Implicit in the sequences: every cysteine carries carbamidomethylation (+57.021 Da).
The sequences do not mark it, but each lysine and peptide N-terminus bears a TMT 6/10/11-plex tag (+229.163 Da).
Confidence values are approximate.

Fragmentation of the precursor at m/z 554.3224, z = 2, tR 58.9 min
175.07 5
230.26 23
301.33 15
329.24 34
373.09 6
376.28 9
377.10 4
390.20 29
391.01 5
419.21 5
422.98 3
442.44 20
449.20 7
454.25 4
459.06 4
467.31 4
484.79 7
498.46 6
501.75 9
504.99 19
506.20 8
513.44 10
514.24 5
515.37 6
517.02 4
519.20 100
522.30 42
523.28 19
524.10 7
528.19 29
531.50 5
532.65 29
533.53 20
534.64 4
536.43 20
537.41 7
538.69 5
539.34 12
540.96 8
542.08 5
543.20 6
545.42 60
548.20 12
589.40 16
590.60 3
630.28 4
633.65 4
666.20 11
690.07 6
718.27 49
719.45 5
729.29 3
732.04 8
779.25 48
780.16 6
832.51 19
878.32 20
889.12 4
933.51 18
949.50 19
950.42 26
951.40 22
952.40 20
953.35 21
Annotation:
mz,ion
175.07,y1
301.33,a1
329.24,b1
373.09,y3-17
390.20,y3
391.01,y3 iso1
442.44,b2
519.20,y4
545.42,parent-18^2
589.40,b3
590.60,b3 iso1
666.20,y5
718.27,b4
719.45,b4 iso1
779.25,y6
780.16,y6 iso1
832.51,b5
933.51,b6
Candidate: VIFENTR - very high
Mods: only the fixed ones
Matched intensity: 46%
Bond coverage: 6 of 6
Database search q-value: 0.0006
Neutral mass: 1106.630 Da

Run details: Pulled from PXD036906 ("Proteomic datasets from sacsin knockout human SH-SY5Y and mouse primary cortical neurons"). The material is from Mus musculus. Enzyme: trypsin. Method used for fragmentation: CID. Expect fragment mass errors of up to 0.5 m/z.